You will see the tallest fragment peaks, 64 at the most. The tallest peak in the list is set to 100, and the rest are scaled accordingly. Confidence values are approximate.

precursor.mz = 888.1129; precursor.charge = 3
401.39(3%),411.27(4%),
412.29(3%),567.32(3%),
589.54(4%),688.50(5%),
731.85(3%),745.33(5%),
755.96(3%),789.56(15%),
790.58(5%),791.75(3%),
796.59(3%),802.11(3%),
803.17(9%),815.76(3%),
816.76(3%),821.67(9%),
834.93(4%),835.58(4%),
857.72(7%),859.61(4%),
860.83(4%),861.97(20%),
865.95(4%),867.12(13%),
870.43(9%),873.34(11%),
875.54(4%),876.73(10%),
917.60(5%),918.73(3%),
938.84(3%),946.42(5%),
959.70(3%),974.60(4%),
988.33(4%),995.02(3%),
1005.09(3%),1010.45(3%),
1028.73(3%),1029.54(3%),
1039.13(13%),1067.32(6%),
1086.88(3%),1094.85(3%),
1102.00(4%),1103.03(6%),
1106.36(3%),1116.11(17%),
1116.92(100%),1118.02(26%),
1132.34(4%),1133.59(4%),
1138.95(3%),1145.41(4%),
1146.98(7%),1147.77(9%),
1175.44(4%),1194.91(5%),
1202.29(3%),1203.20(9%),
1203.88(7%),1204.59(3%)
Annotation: 589.54 y5 | 688.50 y6 | 789.56 y7 | 790.58 y7 13C | 821.67 y14-H2O++ | 873.34 b15++ | 917.60 y8 | 918.73 y8 13C | 1202.29 b21++ | 1203.20 y21++
Putative peptide: [Carbamidomethyl]-AELSEGKC[Carbamidomethyl]AELEEELKTVTNNLK [toss-up]; or AE[Carbamidomethyl]LSEGKC[Carbamidomethyl]AELEEELKTVTNNLK [long shot]; or AELSEGK[Carbamidomethyl]C[Carbamidomethyl]AELEEELKTVTNNLK [long shot]
The site of the modification is ambiguous.
Neutral mass: 2661.317 Da

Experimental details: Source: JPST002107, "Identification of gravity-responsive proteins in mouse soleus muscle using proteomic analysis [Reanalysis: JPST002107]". Taxonomy: Mus musculus. Protease: trypsin. Run on LTQ Orbitrap Elite, fragmented with CID. Fragment tolerance: 0.5 m/z.